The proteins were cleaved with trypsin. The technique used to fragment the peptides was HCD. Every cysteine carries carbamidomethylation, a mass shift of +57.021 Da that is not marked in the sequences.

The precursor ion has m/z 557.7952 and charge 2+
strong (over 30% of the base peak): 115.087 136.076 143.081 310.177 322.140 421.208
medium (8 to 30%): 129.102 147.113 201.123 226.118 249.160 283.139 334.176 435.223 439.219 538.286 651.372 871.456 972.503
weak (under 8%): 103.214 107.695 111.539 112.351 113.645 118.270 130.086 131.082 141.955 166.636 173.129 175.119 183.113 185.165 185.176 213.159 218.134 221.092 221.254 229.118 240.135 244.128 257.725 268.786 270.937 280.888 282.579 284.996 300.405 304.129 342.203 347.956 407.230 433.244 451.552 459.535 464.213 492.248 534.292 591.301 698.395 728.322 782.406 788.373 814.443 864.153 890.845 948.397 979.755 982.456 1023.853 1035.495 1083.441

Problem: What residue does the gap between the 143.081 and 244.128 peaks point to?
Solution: The spacing comes out at 101.047. That corresponds to threonine (T), residue mass 101.048.

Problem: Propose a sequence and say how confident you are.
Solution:
1) [Carbamyl]-VTGYIVEYK (near certain)

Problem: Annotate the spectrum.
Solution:
115.087: a1
143.081: b1
136.076: Imm-Y
310.177: y2
421.208: y3-18
322.140: internal-TGY
538.286: y4
972.503: y8
147.113: y1
439.219: y3
871.456: y7
651.372: y5
283.139: b3-18
435.223: internal-TGYI
201.123: internal-VE-28
129.102: y1-18
226.118: b2-18
334.176: internal-GYI
229.118: internal-VE
213.159: internal-IV
130.086: y1-17
342.203: internal-IVE
244.128: b2
221.092: internal-GY
433.244: internal-GYIV
185.165: internal-IV-28
464.213: b4
304.129: internal-TGY-18

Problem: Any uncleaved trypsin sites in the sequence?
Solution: No.

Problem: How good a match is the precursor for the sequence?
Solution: m/z calculated: 557.7926. Resulting error: +4.7 ppm.

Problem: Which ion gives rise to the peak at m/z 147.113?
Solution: Peak m/z 147.113 -> y1: the last residue (K), charge 1+.

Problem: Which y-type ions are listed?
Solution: y1, y2, y3, y4, y5, y7 and y8.